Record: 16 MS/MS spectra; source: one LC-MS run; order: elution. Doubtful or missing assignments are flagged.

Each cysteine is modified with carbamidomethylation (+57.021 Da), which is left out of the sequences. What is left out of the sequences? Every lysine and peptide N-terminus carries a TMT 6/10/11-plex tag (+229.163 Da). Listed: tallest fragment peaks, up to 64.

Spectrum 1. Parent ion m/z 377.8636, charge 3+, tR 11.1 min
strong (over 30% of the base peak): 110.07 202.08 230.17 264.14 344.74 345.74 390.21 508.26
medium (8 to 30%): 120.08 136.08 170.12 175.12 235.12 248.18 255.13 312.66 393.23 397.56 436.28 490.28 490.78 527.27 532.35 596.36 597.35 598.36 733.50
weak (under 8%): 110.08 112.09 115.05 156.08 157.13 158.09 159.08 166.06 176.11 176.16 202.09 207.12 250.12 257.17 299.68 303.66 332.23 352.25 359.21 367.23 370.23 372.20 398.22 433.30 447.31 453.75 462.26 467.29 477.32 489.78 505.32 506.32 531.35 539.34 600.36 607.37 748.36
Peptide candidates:
  YDPHTNR (70%)
Peak labels: {"b2": 508.26, "intact tag": 230.17, "immonium H": 110.07, "y4^2": 264.14, "y3": 390.21, "y4": 527.27, "y1": 175.12, "y4-18^2": 255.13, "immonium Y": 136.08, "y5^2": 312.66, "b1": 393.23, "y3-18": 372.20, "y5-18^2": 303.66, "y1-17": 158.09, "immonium R-17": 112.09}

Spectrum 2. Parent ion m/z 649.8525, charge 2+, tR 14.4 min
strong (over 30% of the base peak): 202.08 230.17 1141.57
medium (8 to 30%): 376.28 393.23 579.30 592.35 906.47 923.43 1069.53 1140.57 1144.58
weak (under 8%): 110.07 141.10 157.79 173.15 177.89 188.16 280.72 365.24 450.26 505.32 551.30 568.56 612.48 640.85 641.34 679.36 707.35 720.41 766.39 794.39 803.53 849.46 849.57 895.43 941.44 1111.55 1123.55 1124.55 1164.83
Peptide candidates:
  YGEQSEK (95%)
Mods: only the fixed ones
Elemental formula: C51[13C]8H93N11[15N]2O19
Calculated mass: 1297.6920 Da
Explained intensity: 39%
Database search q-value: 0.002
Peak labels: {"intact tag": 230.17, "y6": 906.47, "y1": 376.28, "b3": 579.30, "b1": 393.23, "y3": 592.35, "b6": 923.43, "b4": 707.35, "y4": 720.41, "a1": 365.24, "y2": 505.32, "parent-18^2": 640.85, "a4": 679.36, "b2": 450.26, "b5": 794.39, "a5": 766.39, "a3": 551.30, "parent-17^2": 641.34, "a6": 895.43, "y5": 849.46}

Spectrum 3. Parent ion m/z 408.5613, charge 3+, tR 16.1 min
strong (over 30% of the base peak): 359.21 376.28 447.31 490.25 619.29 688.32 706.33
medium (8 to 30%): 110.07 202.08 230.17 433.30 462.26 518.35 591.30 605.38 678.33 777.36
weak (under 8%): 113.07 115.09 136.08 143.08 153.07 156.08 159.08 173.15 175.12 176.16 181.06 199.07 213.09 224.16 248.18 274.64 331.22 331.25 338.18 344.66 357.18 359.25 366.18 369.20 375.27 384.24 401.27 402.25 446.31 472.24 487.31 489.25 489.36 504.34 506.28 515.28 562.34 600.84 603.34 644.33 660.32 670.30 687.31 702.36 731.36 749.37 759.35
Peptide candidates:
  EMESAAK (90%)
Mods: only the fixed ones
Elemental formula: C46[13C]8H92N10[15N]2O17S
Calculated mass: 1222.6633 Da
Explained intensity: 79%
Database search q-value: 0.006
Peak labels: {"y2": 447.31, "y1": 376.28, "b3": 619.29, "b2": 490.25, "b1": 359.21, "b4-18": 688.32, "b4": 706.33, "intact tag": 230.17, "y3": 518.35, "a3": 591.30, "y4": 605.38, "a4": 678.33, "a2": 462.26, "b5": 777.36, "a1": 331.22, "SA internal": 159.08, "AA-28 internal": 115.09, "a5": 749.37, "y2^2": 224.16, "AA internal": 143.08, "b5-18": 759.35, "b2-18": 472.24, "y1-17": 359.25}

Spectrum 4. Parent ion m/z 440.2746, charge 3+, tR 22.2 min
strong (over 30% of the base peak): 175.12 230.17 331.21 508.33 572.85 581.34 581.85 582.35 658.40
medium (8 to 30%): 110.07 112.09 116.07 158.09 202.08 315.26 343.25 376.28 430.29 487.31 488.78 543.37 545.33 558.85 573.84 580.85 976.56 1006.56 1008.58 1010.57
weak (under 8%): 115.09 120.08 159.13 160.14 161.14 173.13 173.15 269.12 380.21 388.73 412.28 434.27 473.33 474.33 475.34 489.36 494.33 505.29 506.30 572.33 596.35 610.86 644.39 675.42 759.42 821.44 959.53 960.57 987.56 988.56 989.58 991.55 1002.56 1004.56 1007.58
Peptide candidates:
  ISIDKER (30%)
  ISDIKER (5%)
  ISDLKER (5%)
Peak labels, taking the likeliest candidate: {"y3^2": 331.21, "y1": 175.12, "intact tag": 230.17, "b4": 658.40, "b6^2": 572.85, "b5^2": 508.33, "b2": 430.29, "y6^2": 488.78, "b1": 343.25, "b3": 543.37, "y1-17": 158.09, "immonium R-17": 112.09, "a1": 315.26, "KE internal": 487.31, "y6": 976.56, "parent-18^3": 434.27, "y4-17": 759.42, "y3-17": 644.39, "y6-17": 959.53, "y4-17^2": 380.21, "y4^2": 388.73, "b2-18": 412.28}

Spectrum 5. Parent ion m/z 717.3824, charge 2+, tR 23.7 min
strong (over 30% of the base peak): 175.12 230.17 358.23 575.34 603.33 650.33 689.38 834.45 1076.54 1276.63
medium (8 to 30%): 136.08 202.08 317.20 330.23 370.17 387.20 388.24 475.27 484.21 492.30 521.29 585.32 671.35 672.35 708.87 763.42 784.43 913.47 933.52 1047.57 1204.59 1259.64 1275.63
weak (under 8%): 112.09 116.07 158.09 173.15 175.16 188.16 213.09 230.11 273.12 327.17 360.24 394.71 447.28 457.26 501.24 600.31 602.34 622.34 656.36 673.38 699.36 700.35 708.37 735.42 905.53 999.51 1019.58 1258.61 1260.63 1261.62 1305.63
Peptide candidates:
  QYEIAVNPDR (99%)
Mods: only the fixed ones
Elemental formula: C60[13C]4H101N16[15N]O20
Calculated mass: 1432.7513 Da
Explained intensity: 52%
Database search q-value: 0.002
Peak labels: {"y1": 175.12, "intact tag": 230.17, "b5": 834.45, "b3": 650.33, "b1": 358.23, "y9": 1076.54, "b4": 763.42, "y3-17": 370.17, "b6": 933.52, "b7": 1047.57, "b9": 1259.64, "a1": 330.23, "y7": 784.43, "y4-17": 484.21, "y8": 913.47, "b2": 521.29, "y3": 387.20, "y6": 671.35, "parent-17^2": 708.87, "immonium Y": 136.08, "y4": 501.24, "a3": 622.34, "y1-17": 158.09, "y2-17": 273.12, "a6": 905.53, "parent-18^2": 708.37, "immonium R-17": 112.09, "PD internal": 213.09, "a7": 1019.58, "a4": 735.42, "y5": 600.31}

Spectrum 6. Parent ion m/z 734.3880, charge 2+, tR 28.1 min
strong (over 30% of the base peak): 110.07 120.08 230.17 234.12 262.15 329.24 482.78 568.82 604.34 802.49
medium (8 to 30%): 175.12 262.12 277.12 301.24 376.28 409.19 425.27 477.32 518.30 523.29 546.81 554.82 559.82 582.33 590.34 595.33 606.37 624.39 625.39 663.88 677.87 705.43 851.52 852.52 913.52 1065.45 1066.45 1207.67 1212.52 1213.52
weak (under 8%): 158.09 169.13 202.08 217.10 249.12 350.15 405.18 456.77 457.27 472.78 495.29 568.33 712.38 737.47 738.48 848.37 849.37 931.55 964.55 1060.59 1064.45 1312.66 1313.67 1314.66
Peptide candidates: no reliable match

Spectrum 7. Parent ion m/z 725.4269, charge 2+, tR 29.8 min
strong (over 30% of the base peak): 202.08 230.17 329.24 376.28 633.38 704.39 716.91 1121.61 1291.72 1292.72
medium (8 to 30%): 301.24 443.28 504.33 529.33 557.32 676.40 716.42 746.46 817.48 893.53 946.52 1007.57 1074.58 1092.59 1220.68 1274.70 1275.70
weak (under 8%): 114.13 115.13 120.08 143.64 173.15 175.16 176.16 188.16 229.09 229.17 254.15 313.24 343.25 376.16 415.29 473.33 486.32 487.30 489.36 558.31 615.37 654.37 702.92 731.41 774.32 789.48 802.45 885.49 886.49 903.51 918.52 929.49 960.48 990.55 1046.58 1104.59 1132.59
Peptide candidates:
  VNNFIEQK (98%)
Mods: only the fixed ones
Elemental formula: C60[13C]8H110N14[15N]2O18
Calculated mass: 1448.8393 Da
Explained intensity: 68%
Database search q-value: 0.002
Peak labels: {"intact tag": 230.17, "parent-17^2": 716.91, "y7": 1121.61, "y3": 633.38, "b1": 329.24, "b4": 704.39, "y1": 376.28, "b6": 946.52, "y2": 504.33, "a1": 301.24, "b5": 817.48, "b3": 557.32, "y4": 746.46, "a4": 676.40, "b2": 443.28, "y5": 893.53, "b7": 1074.58, "y6": 1007.57, "parent-18^2": 716.42, "a3": 529.33, "y7-17": 1104.59, "a5": 789.48, "y3-18": 615.37, "NNF internal": 376.16, "y2-17": 487.30, "NN internal": 229.09, "a6": 918.52, "y6-17": 990.55, "immonium F": 120.08, "a2": 415.29, "y2-18": 486.32, "b6-17": 929.49, "a7": 1046.58}

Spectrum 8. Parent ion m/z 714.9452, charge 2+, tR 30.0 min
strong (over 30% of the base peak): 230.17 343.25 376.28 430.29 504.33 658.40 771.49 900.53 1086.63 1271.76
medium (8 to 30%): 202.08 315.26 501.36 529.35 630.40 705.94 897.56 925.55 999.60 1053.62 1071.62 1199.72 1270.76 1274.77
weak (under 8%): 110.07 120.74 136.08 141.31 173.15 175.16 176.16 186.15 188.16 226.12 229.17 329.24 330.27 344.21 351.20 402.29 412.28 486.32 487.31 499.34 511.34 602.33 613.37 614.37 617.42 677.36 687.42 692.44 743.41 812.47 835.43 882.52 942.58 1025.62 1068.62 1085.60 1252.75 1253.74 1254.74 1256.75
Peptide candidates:
  LSVEGPIQK (95%)
Mods: only the fixed ones
Elemental formula: C59[13C]8H115N13[15N]2O18
Calculated mass: 1427.8754 Da
Explained intensity: 71%
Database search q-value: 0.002
Peak labels: {"intact tag": 230.17, "y5": 771.49, "b4": 658.40, "y8": 1086.63, "b1": 343.25, "y1": 376.28, "b2": 430.29, "y6": 900.53, "y2": 504.33, "a1": 315.26, "b3": 529.35, "b7": 925.55, "y7": 999.60, "parent-18^2": 705.94, "b8": 1053.62, "a3": 501.36, "a7": 897.56, "a4": 630.40, "y6-18": 882.52, "y2-17": 487.31, "a2": 402.29, "b3-18": 511.34, "b6": 812.47, "a8": 1025.62, "y3": 617.42, "b2-18": 412.28, "y2-18": 486.32, "y8-18": 1068.62}

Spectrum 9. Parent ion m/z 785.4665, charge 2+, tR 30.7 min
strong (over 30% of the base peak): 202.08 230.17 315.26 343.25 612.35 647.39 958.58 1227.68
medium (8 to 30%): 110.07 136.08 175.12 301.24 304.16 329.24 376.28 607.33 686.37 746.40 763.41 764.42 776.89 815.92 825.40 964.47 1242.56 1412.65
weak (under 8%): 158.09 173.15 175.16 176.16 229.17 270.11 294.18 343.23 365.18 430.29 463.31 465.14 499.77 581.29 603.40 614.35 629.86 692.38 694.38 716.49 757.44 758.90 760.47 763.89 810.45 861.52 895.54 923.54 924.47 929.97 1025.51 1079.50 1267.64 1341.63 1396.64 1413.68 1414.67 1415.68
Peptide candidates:
  LPGDPTLPSSK (95%)
Mods: only the fixed ones
Elemental formula: C65[13C]8H122N14[15N]2O21
Calculated mass: 1568.9180 Da
Explained intensity: 53%
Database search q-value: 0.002
Peak labels: {"intact tag": 230.17, "y4": 647.39, "b1": 343.25, "y7": 958.58, "b4": 612.35, "a1": 315.26, "y10": 1227.68, "y1": 376.28, "b7": 923.54, "PGD internal": 270.11, "y5": 760.47, "y2": 463.31, "y10^2": 614.35, "PGDPTL internal": 581.29, "b6": 810.45, "y6": 861.52}

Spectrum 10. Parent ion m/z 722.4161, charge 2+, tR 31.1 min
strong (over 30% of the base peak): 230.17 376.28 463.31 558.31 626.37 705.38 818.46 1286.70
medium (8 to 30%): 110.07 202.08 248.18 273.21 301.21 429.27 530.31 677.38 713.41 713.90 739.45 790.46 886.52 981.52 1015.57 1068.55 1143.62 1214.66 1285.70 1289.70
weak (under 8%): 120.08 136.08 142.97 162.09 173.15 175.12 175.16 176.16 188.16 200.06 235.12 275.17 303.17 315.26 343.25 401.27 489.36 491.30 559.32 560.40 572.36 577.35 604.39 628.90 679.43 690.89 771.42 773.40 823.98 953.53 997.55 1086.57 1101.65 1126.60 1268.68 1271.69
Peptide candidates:
  AQEFLYSK (90%)
  AQEFIYSK (10%)
Mods: only the fixed ones
Elemental formula: C62[13C]8H108N12[15N]2O18
Calculated mass: 1442.8175 Da
Explained intensity: 63%
Peak labels, taking the likeliest candidate: {"intact tag": 230.17, "b4": 705.38, "b3": 558.31, "y1": 376.28, "b5": 818.46, "y3": 626.37, "y2": 463.31, "b1": 301.21, "y5": 886.52, "b6": 981.52, "y4": 739.45, "b2": 429.27, "a1": 273.21, "y7": 1143.62, "y6": 1015.57, "parent-18^2": 713.41, "parent-17^2": 713.90, "a3": 530.31, "a4": 677.38, "b7": 1068.55, "a5": 790.46, "immonium F": 120.08, "a2": 401.27, "immonium Y": 136.08, "a6": 953.53, "y7-17": 1126.60, "y6-18": 997.55}

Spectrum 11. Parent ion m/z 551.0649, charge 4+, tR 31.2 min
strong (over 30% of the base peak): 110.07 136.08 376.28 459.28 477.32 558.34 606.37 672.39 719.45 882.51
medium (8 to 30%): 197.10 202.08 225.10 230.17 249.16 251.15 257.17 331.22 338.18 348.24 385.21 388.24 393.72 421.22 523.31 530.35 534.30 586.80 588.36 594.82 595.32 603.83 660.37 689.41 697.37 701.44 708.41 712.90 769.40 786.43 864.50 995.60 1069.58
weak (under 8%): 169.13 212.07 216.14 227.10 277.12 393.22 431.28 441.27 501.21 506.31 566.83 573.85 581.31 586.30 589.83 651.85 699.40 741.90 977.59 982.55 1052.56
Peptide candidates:
  TQVNNPVSHLYIETK (99%)
Mods: only the fixed ones
Elemental formula: C93[13C]8H163N23[15N]2O29
Calculated mass: 2200.2258 Da
Explained intensity: 82%
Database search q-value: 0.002
Peak labels: {"b2": 459.28, "y3": 606.37, "y2": 477.32, "b4": 672.39, "immonium Y": 136.08, "y1": 376.28, "b3": 558.34, "y5": 882.51, "immonium H": 110.07, "y4": 719.45, "y3-18": 588.36, "b5": 786.43, "intact tag": 230.17, "y6": 995.60, "b1": 331.22, "y10^2": 708.41, "a3": 530.35, "SH internal": 225.10, "b9-17^2": 595.32, "SHL internal": 338.18, "PVSHL internal": 534.30, "b10^2": 660.37, "y5-18": 864.50, "PVSH internal": 421.22, "b9-18^2": 594.82, "y4-18": 701.44, "PVSHLY internal": 697.37, "b9^2": 603.83, "SH-28 internal": 197.10, "b5-17": 769.40, "b8": 1069.58, "HL internal": 251.15, "a2": 431.28, "b10-17^2": 651.85, "b11^2": 741.90, "y7^2": 566.83, "b7": 982.55, "b8-17": 1052.56, "y10-18^2": 699.40, "b2-18": 441.27, "y6-18": 977.59}

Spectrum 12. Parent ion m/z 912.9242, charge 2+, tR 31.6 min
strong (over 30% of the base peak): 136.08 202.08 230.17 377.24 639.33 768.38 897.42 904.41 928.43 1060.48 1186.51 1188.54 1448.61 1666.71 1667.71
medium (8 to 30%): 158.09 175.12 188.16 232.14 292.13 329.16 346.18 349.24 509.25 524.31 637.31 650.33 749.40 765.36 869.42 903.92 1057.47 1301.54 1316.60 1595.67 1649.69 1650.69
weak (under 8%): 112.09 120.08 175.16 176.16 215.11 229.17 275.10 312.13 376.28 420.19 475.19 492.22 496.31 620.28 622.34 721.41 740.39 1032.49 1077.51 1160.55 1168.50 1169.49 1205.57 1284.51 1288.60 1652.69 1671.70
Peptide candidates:
  FFDEEYQQYNGR (99%)
Mods: only the fixed ones
Elemental formula: C80[13C]4H114N19[15N]O26
Calculated mass: 1823.8318 Da
Explained intensity: 74%
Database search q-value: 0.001
Peak labels: {"intact tag": 230.17, "b3": 639.33, "y9": 1186.51, "b5": 897.42, "b1": 377.24, "y11": 1448.61, "immonium Y": 136.08, "b6": 1060.48, "parent-17^2": 904.41, "y7": 928.43, "b4": 768.38, "b7": 1188.54, "a1": 349.24, "y1": 175.12, "y8": 1057.47, "y10": 1301.54, "b8": 1316.60, "b2": 524.31, "y3-17": 329.16, "y1-17": 158.09, "a5": 869.42, "y4": 509.25, "y5": 637.31, "parent-18^2": 903.92, "y6": 765.36, "y3": 346.18, "y2": 232.14, "YQ internal": 292.13, "a2": 496.31, "a4": 740.39, "a6": 1032.49, "a7": 1160.55, "y9-17": 1169.49, "y9-18": 1168.50, "immonium R-17": 112.09, "a8": 1288.60, "y10-17": 1284.51, "y5-17": 620.28, "y2-17": 215.11, "immonium F": 120.08, "y4-17": 492.22, "YQQ internal": 420.19}

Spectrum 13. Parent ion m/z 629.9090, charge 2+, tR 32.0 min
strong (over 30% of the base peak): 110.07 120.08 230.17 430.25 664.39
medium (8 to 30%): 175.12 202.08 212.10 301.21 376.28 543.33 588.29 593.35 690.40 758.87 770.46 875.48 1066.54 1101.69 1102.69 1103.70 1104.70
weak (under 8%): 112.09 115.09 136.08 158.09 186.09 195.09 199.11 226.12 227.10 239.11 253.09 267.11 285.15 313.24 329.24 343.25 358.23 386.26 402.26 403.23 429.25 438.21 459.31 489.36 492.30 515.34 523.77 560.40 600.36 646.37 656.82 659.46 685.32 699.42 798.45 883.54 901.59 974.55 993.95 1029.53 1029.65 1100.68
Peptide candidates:
  QLEVALK (70%)
Peak labels: {"intact tag": 230.17, "y1": 376.28, "b5": 770.46, "y2": 489.36, "b3": 600.36, "b1": 358.23, "b4": 699.42, "y6": 901.59, "b6": 883.54, "y4": 659.46, "y3": 560.40}

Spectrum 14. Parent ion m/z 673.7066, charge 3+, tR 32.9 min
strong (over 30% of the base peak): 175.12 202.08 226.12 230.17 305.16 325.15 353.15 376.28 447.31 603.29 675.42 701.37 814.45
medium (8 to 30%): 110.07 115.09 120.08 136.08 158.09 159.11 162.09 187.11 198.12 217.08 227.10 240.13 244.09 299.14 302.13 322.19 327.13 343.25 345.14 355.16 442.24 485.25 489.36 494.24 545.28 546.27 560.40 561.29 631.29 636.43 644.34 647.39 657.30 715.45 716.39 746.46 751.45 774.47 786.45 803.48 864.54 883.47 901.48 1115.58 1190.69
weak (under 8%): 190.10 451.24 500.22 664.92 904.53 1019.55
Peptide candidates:
  EADVGISVDTGADIAK (99%)
Mods: only the fixed ones
Elemental formula: C81[13C]8H149N19[15N]2O31
Calculated mass: 2018.0937 Da
Explained intensity: 43%
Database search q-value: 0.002
Peak labels: {"y2": 447.31, "y1": 376.28, "b5": 701.37, "intact tag": 230.17, "b6": 814.45, "y4": 675.42, "b7-18": 883.47, "y3": 560.40, "b3": 545.28, "b7": 901.48, "y5": 746.46, "b4": 644.34, "y6": 803.48, "SVD internal": 302.13, "b9": 1115.58, "y6-17": 786.45, "DTGA internal": 345.14, "GAD internal": 244.09, "y8": 1019.55, "y7": 904.53}

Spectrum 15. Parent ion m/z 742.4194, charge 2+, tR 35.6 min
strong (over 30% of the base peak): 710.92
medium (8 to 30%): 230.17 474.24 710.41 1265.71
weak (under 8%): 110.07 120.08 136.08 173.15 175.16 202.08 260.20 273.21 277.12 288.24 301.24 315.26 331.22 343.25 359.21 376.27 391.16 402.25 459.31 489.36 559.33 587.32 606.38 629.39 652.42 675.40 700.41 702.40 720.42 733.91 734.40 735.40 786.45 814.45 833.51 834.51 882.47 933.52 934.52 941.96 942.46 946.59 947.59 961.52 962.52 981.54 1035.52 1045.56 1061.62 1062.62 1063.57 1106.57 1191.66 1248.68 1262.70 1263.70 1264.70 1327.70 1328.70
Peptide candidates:
  EDLLNFM[Oxidation]K (85%)
Mods: oxidation on M7
Elemental formula: C61[13C]8H112N12[15N]2O19S
Calculated mass: 1482.8158 Da
Explained intensity: 36%
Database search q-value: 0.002
Peak labels: {"intact tag": 230.17, "parent-64^2": 710.41, "b2": 474.24, "y1": 376.27, "b3": 587.32, "b4": 700.41, "a6": 933.52, "b5": 814.45, "b1": 359.21, "y4-64": 720.42, "immonium F": 120.08, "y6-64 isotope": 947.59, "y2-64": 459.31, "y6-64": 946.59, "y3-64": 606.38, "y5-64 isotope": 834.51, "a1": 331.22, "y5-64": 833.51, "b6": 961.52, "y7-64": 1061.62, "a5": 786.45, "a3": 559.33}

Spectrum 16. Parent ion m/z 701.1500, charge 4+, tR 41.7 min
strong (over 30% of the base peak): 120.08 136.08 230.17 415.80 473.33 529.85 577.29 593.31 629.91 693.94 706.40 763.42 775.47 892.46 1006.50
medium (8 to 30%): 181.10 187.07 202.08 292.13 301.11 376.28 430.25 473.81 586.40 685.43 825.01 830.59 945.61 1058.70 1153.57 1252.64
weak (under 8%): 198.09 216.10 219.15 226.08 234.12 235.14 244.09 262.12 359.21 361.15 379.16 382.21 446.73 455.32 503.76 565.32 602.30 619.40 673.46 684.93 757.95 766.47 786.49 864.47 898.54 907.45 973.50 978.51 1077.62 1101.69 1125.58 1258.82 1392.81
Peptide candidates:
  EAYLGENFVYQSILDKPK (99%)
Mods: only the fixed ones
Elemental formula: C122[13C]12H208N25[15N]3O36
Calculated mass: 2800.5620 Da
Explained intensity: 89%
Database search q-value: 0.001
Peak labels: {"immonium F": 120.08, "y9^2": 775.47, "y3^2": 415.80, "b7": 1006.50, "y7^2": 629.91, "y2": 473.33, "b4": 706.40, "immonium Y": 136.08, "b3": 593.31, "y5^2": 529.85, "b6": 892.46, "b5": 763.42, "y8^2": 693.94, "intact tag": 230.17, "y6^2": 586.40, "b8": 1153.57, "y10^2": 825.01, "y8-17^2": 685.43, "GE internal": 187.07, "y1": 376.28, "YQ internal": 292.13, "b9": 1252.64, "b2": 430.25, "GEN internal": 301.11, "y5": 1058.70, "y4": 945.61, "y3": 830.59, "NF-28 internal": 234.12, "YQS-18 internal": 361.15, "a6": 864.47, "y8-18^2": 684.93, "a8": 1125.58, "y9-18^2": 766.47, "EN-18 internal": 226.08, "a7": 978.51, "YQS internal": 379.16, "y2-18": 455.32, "b1": 359.21, "EN internal": 244.09, "y11^2": 898.54, "y7": 1258.82, "QS internal": 216.10, "QS-18 internal": 198.09, "a3": 565.32, "NF internal": 262.12}

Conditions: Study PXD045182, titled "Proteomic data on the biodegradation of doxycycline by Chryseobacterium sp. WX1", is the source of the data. Organism of origin: Chryseobacterium sp. P567. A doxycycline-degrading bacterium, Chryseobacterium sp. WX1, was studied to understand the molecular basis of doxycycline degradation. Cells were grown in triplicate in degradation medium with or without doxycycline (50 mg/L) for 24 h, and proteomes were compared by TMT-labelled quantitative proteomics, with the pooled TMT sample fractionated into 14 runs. Recorded for this sample: strain: WX1; material: cells; time: 24 h; medium: doxycycline degradation medium. Proteins were cut into peptides with trypsin. The mass spectrometer used was Orbitrap Exploris 480, with HCD as the fragmentation method.